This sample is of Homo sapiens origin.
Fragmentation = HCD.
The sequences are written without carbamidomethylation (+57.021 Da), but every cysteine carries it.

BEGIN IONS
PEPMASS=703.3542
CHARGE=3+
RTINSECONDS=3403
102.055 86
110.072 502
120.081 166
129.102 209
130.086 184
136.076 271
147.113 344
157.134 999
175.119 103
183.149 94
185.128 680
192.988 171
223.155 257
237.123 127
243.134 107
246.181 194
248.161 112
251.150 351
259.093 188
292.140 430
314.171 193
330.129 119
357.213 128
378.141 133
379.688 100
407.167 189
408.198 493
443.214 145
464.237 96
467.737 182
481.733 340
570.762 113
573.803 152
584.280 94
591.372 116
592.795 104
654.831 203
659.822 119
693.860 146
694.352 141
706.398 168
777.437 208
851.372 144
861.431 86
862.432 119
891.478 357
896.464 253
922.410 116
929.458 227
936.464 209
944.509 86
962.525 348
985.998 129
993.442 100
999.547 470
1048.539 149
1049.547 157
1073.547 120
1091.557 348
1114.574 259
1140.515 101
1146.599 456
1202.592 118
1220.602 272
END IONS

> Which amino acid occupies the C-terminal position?
K, that is, lysine.

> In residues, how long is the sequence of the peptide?
Residues: 20.

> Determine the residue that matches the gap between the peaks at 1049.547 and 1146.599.
A residue mass of 97.053, that of proline (P), matches the observed gap of 97.052.

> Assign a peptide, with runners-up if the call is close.
HLAGQNHGFPLGSTVQSETK
ID confidence: 99%

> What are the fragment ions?
110.072 immonium H, 408.198 b8^2, 1146.599 y11, 251.150 b2, 147.113 y1, 481.733 b9^2, 223.155 a2, 929.458 y18^2, 936.464 y9, 129.102 y1-H2O, 130.086 y1-NH3, 120.081 immonium F, 1049.547 y10, 573.803 y11^2, 985.998 y19^2, 248.161 y2, 379.688 b7^2, 464.237 y4, 102.055 immonium E, 861.431 y8-H2O

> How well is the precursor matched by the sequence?
The computed m/z is 703.3555; the error is therefore -1.8 ppm.

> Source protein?
Guanylate-binding protein 6 (GBP6, Q6ZN66), residues 57 to 76.

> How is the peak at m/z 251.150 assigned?
The ion b2 accounts for m/z 251.150: the first 2 residues (HL), charge 1+.

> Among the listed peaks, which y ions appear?
y1, y2, y4, y9, y10, y11, y18 and y19.